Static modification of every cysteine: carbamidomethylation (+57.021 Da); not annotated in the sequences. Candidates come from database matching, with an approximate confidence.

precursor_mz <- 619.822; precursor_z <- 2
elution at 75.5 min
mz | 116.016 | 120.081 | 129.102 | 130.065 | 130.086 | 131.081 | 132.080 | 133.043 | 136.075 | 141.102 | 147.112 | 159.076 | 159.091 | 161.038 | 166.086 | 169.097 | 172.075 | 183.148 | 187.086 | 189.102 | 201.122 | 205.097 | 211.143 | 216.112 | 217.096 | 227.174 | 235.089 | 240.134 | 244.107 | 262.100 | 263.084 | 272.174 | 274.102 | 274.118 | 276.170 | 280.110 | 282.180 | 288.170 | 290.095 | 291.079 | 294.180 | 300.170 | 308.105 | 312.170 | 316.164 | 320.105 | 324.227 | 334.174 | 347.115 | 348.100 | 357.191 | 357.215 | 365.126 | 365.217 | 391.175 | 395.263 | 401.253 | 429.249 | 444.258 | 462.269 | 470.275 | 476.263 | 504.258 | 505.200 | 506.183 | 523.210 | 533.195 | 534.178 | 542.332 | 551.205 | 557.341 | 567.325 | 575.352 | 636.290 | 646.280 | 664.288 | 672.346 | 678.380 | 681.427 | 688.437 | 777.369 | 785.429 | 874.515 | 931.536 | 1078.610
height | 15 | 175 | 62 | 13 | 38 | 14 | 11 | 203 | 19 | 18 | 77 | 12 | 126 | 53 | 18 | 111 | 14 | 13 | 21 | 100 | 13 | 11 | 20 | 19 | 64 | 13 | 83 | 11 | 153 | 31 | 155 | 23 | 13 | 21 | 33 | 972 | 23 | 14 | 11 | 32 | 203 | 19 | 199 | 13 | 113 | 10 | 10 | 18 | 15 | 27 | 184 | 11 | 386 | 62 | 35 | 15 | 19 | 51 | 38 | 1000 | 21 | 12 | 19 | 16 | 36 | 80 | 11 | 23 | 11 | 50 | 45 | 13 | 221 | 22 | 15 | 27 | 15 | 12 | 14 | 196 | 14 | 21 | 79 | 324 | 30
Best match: CFGWILPAFK
How sure: 0.99
Theoretical neutral mass: 1237.6318 Da | Explained intensity: 84% | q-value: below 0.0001 | Precursor neutral mass: 1237.629 Da | Residues the ladder does not order: none
Interpreted peaks: 120.08 (imm. F); 129.10 (y1-H2O); 130.09 (y1-NH3); 133.04 (a1); 141.10 (internal PA-CO); 147.11 (y1); 159.09 (imm. W); 169.10 (internal PA); 183.15 (internal LP-CO); 205.10 (internal FG); 211.14 (internal LP); 216.11 (internal GW-CO); 227.17 (internal IL); 244.11 (internal GW); 272.17 (internal WI-CO); 276.17 (y2-H2O); 280.11 (a2); 282.18 (internal LPA); 290.10 (b2-H2O); 294.18 (y2); 300.17 (internal WI); 308.11 (b2); 316.16 (internal PAF); 324.23 (internal ILP); 347.12 (b3-H2O); 357.19 (internal GWI); 365.13 (b3); 365.22 (y3); 391.18 (internal FGW); 395.26 (internal ILPA); 429.25 (y7-NH3++); 444.26 (y4-H2O); 462.27 (y4); 470.28 (internal GWIL); 504.26 (internal FGWI); 523.21 (a4); 533.20 (b4-H2O); 551.21 (b4); 575.35 (y5); 636.29 (a5); 646.28 (b5-H2O); 664.29 (b5); 688.44 (y6); 777.37 (b6); 874.52 (y7); 931.54 (y8); 1078.61 (y9)

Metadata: The sample was prepared from Actinia fragacea. The sample: material: nematocysts; extract: SDT buffer protein extract, trypsin digest. Proteins were subjected to digestion with trypsin. Instrument: Q Exactive HF.